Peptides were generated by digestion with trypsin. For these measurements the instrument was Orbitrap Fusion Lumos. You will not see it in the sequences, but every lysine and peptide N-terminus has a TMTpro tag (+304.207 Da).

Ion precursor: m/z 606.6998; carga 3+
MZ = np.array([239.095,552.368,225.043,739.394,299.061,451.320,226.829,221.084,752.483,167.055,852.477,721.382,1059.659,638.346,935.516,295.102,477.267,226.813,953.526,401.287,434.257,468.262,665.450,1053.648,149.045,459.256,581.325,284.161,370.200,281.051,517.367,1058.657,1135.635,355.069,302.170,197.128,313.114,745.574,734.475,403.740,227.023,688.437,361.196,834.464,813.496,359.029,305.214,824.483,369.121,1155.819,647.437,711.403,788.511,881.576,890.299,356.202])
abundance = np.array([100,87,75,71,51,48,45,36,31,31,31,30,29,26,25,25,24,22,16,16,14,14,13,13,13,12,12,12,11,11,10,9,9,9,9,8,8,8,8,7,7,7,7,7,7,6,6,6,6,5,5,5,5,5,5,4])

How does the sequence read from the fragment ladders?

Taking the precursor at m/z 606.6998 with its charge of 3+, we get a neutral mass of 1817.078 Da.

y ladder, read from the C-terminal end, beginning with water plus a proton (19.018):
y1 451.320: +432.302 = K(+304.21)
y2 552.368: +101.048 = T
y3 665.450: +113.082 = L/I
y4 752.483: +87.033 = S
Last y ion to whole peptide (MH+): 1065.60 = a gap (residues unknown)

b ions in order from the N-terminus, measured from a proton (1.007):
b1 434.257: +433.250 = E with the terminal +304.21
b2 581.325: +147.068 = F
b3 638.346: +57.021 = G
b4 739.394: +101.048 = T
b5 852.477: +113.083 = L/I
b6 953.526: +101.049 = T

The complement of y 752.483 lies 113.08 from b 953.526: L/I

The peptide comes out as EFGTLTLSLTK, calculated mass 1817.080 Da. Caveat: nothing in these steps tells L from I.

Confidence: 99%
Marked peaks:
ion	m/z
int TLS-H2O	284.161
int TLS	302.170
intact tag	305.214
b(1)	434.257
y(1)	451.320
y(2)	552.368
b(2)	581.325
b(3)	638.346
y(3)-H2O	647.437
y(3)	665.450
a(4)	711.403
b(4)-H2O	721.382
y(4)-H2O	734.475
b(4)	739.394
y(4)	752.483
a(5)	824.483
b(5)-H2O	834.464
b(5)	852.477
b(6)-H2O	935.516
b(6)	953.526
b(8)-H2O	1135.635